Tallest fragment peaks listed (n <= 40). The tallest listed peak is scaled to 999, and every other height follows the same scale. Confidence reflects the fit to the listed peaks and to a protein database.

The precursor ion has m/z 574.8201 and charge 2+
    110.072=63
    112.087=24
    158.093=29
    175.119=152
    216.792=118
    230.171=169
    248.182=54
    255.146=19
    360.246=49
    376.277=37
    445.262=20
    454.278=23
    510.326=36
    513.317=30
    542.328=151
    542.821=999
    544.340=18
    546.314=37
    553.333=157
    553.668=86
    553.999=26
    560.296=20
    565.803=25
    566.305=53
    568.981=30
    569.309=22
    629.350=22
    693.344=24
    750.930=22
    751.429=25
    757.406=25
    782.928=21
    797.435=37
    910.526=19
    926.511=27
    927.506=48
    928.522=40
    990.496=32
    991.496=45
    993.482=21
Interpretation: [TMT6plex]-SQTM[Oxidation]PALR
Match confidence: 0.90
Modified residues: a TMT 6/10/11-plex tag on the N-terminus and oxidation on M4; Molecular formula: C45[13C]4H86N13[15N]O15S; Calculated mass: 1147.6222 Da; Precursor mass error: +3.0 ppm; Cleavages seen: 4 of 7; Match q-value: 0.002; Measured neutral mass: 1147.626 Da
Ion assignments: immonium R-NH3 = 112.087 | y1-NH3 = 158.093 | y1 = 175.119 | whole tag = 230.171 | b2 = 445.262 | precursor-CH4SO++ = 542.821 | b3 = 546.314 | precursor-H2O++ = 565.803 | precursor-NH3++ = 566.305 | b4 = 693.344 | b6-CH4SO = 797.435 | b7-CH4SO = 910.526

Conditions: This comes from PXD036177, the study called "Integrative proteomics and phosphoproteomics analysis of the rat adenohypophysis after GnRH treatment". Origin (species): Rattus norvegicus. Recorded for this sample: material: adenohypophysis; multiplexed conditions: negative control and GnRH (gonadorelin) treated. The protease used was trypsin. The mass spectrometer used was Q Exactive HF, with HCD as the fragmentation method.